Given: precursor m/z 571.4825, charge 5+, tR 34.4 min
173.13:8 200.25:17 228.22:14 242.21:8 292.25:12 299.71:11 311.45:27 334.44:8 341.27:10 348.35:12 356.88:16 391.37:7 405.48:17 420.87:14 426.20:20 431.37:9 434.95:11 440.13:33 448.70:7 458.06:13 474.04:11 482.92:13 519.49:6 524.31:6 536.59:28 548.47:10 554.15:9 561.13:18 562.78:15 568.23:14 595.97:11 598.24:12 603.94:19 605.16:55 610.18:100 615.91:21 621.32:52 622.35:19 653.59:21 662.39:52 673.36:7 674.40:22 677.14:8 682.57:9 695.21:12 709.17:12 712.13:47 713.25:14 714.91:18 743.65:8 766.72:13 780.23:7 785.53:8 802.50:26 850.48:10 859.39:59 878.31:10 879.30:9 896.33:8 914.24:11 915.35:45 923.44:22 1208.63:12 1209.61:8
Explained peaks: 524.31: y4+ | 621.32: y5+ | 311.45: y5++ | 482.92: y8++ | 1208.63: y10+ | 605.16: y10++ | 673.36: y11++ | 766.72: y12++ | 554.15: y13+++ | 859.39: y14++ | 923.44: y15++ | 615.91: y15+++ | 682.57: y17+++ | 714.91: y18+++ | 242.21: b4++ | 598.24: b5+ | 299.71: b5++ | 712.13: b6+ | 356.88: b6++ | 405.48: b7++ | 896.33: b8+ | 448.70: b8++ | 695.21: b6-NH3+ | 878.31: b8-H2O+ | 568.23: precursor-H2O^5 | 622.35: y5+ M+1 | 713.25: b6+ M+1 | 1209.61: y10+ M+1
Likeliest peptide: PFHTDNPSIQGQWHPFTNKPTTFR
Confidence: confident
Other contenders: -
Mods: none | Molecular formula: C131H185N37O36 | Mass error: -0.8 ppm | Cleavages seen: 14 of 23 | Source protein: Large ribosomal subunit protein mL43 (MRPL43, Q8N983) | Residues: 118-141 | Organism: Homo sapiens

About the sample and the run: Organisms in this study: Homo sapiens and Human coronavirus OC43. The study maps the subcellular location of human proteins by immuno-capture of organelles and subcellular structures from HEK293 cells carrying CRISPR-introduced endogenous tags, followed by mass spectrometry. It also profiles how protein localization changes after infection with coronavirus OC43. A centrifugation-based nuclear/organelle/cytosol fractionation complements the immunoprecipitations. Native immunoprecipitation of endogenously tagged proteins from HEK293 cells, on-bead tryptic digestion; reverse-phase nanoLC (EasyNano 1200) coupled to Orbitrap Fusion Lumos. Recorded for this sample: strain: HEK293; material: cells. Proteolysis: trypsin. Instrument and fragmentation method: Orbitrap Fusion Lumos, HCD. Fragments were measured at unit resolution, so match them within 0.5 m/z.